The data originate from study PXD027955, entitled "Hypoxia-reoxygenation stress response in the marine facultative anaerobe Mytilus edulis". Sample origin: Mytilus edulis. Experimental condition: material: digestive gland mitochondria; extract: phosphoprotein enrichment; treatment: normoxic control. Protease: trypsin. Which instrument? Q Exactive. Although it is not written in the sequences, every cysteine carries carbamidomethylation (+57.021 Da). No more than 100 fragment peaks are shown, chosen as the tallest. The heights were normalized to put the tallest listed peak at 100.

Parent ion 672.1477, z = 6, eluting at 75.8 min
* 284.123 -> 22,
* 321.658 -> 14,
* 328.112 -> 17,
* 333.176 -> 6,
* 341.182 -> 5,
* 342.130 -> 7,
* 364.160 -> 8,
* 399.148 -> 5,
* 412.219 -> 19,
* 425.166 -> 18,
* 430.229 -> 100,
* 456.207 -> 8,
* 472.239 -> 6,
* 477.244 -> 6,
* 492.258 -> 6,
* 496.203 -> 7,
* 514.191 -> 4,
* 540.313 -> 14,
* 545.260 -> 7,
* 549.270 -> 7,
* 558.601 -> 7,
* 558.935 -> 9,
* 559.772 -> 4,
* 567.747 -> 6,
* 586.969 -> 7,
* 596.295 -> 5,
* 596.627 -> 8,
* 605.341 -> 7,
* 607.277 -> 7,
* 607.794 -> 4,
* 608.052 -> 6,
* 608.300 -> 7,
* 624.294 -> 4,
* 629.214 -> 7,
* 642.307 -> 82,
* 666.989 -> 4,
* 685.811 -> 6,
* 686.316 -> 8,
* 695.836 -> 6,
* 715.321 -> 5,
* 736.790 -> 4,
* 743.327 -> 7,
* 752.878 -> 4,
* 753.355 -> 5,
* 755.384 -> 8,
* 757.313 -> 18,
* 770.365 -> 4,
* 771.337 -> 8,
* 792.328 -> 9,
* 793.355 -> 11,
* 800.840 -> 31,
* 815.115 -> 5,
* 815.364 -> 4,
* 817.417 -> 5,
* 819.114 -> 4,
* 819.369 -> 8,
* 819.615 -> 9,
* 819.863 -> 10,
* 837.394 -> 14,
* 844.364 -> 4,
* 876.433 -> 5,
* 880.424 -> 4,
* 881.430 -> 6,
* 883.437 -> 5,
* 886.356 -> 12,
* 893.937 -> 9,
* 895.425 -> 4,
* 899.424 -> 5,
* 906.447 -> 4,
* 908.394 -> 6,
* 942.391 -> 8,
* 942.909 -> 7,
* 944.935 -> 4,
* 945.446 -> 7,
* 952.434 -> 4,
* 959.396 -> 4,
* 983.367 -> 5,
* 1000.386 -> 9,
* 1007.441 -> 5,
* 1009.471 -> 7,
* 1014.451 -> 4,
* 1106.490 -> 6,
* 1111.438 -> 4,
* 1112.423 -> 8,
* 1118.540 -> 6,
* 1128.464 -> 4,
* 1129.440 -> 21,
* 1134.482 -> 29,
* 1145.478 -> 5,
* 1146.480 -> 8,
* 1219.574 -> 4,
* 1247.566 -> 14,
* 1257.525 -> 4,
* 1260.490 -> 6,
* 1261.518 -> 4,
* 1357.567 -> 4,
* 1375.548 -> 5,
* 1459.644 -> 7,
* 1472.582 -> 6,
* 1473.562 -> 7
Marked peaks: y3 at 333.176 | y4 at 430.229 | y5 at 545.260 | y6 at 642.307 | y6^2 at 321.658 | y7 at 755.384 | y10 at 1118.540 | y10^2 at 559.772 | y16^2 at 944.935 | b3 at 341.182 | b4 at 456.207 | b6 at 757.313 | b7 at 886.356 | b8 at 1000.386 | b9 at 1129.440 | b10 at 1257.525 | b11^2 at 685.811 | b12^2 at 743.327 | b13^2 at 800.840 | b16^2 at 942.391 | y4-H2O at 412.219 | y6-H2O at 624.294 | b8-NH3 at 983.367 | b9-H2O at 1111.438 | b9-NH3 at 1112.423 | b13-NH3^2 at 792.328 | internal-DPA at 284.123 | internal-PDD at 328.112 | internal-PED at 342.130 | internal-PEH at 364.160 | internal-DDPA at 399.148 | internal-PDPD at 425.166 | internal-KIDD at 472.239 | internal-PEHI at 477.244 | internal-KPEH at 492.258 | internal-PDPDA at 496.203 | internal-PDDW at 514.191 | internal-PADKK at 540.313 | internal-PDDWD at 629.214 | b11^2 isotope at 686.316
Peptide call: KPDDWDENEKIDDPADKKPEDWDKPEHIPDPDAK
Certainty: firm, 99%
Mods: none; Molecular formula: C176H259N45O64; Calculated monoisotopic mass: 4026.8395 Da; Residues whose order the peaks leave open: K1-D3, W5-D6, P14-D16, P19-K24, P25-H27, D32-K34